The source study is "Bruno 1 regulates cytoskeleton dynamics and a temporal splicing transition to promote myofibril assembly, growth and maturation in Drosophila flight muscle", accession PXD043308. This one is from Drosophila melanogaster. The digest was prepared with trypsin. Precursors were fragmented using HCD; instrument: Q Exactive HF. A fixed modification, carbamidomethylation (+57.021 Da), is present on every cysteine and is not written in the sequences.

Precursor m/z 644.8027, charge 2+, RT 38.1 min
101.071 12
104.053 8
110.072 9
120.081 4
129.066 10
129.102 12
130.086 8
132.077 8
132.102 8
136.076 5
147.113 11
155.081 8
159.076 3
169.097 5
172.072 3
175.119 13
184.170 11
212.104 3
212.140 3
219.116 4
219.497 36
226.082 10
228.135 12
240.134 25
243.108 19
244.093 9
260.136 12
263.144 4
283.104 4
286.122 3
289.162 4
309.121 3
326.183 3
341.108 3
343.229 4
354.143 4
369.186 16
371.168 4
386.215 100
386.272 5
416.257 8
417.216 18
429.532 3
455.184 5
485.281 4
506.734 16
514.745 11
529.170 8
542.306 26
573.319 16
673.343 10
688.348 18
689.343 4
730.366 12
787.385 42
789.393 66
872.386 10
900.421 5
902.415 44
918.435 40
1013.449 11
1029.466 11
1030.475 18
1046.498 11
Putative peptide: AGNQETDRPGML [99%]
Modified residues: none
Calculated monoisotopic mass: 1287.5877 Da
Precursor error: +2.4 ppm
Matched intensity: 36%
Cleavages seen: 9 of 11
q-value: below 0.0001
Organism: Drosophila melanogaster
Neutral mass: 1287.591 Da
Order not shown by the fragments: A1-G2, P9-G10
Ion assignments:
  101.071 a2
  104.053 immonium M
  129.066 b2
  132.102 y1
  226.082 b3-NH3
  243.108 b3
  263.144 y2
  286.122 internal PGM
  354.143 b4-NH3
  369.186 internal DRP
  371.168 b4
  417.216 y4
  514.745 y9-H2O++
  573.319 y5
  688.348 y6
  789.393 y7
  872.386 b8
  900.421 y8-H2O
  918.435 y8
  1029.466 y9-NH3
  1046.498 y9